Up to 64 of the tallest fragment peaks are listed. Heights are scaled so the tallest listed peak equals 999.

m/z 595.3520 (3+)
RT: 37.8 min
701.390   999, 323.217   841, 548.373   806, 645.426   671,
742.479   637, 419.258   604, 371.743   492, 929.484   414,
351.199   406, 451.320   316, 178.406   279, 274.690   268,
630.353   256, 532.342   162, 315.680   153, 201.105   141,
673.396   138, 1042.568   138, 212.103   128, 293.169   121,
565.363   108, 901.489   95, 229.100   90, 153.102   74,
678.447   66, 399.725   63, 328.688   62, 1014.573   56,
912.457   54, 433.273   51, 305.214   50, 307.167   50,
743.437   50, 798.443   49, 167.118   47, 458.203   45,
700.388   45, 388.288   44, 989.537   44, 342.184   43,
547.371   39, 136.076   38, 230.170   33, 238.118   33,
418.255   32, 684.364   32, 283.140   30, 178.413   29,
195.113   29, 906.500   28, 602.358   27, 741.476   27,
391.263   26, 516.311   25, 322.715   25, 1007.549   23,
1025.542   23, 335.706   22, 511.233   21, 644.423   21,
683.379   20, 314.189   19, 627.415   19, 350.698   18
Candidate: [TMTpro]-NPNAPMLPPPK[TMTpro] (0.99)
Modifications: a TMTpro tag on the N-terminus and a TMTpro tag on K11
Formula: C69[13C]14H136N16[15N]4O20S
Precursor mass error: +1.7 ppm
Intensity explained: 77%
Bond coverage: 10 of 10
Source protein: U2 snRNP-associated SURP motif-containing protein (U2SURP, O15042)
Location: 393-403
Protein's organism: Homo sapiens
Neutral mass: 1783.034 Da
Explained peaks: {"701.39": "b4", "323.22": "y3^2", "548.37": "y2", "645.43": "y3", "742.48": "y4", "419.26": "b1", "371.74": "y4^2", "929.48": "b6", "451.32": "y1", "274.69": "y2^2", "630.35": "b3", "201.11": "PM-28 internal", "673.40": "a4", "1042.57": "b7", "212.10": "PN internal", "901.49": "a6", "229.10": "PM internal", "1014.57": "a7", "912.46": "b6-17", "305.21": "cleaved tag", "798.44": "b5", "167.12": "PP-28 internal", "342.18": "PML internal", "684.36": "b4-17", "283.14": "PNA internal", "195.11": "PP internal", "602.36": "a3", "391.26": "a1", "516.31": "b2", "1025.54": "b7-17", "511.23": "PNAPM internal", "683.38": "b4-18", "627.42": "y3-18"}

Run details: The material is from Homo sapiens. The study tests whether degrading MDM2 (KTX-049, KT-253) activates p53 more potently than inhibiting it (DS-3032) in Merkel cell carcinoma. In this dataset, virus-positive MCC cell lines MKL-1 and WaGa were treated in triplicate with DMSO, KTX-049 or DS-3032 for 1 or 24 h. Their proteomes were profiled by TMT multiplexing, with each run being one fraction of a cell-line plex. Digestion was done with trypsin. Which instrument and fragmentation? Orbitrap Fusion Lumos and HCD.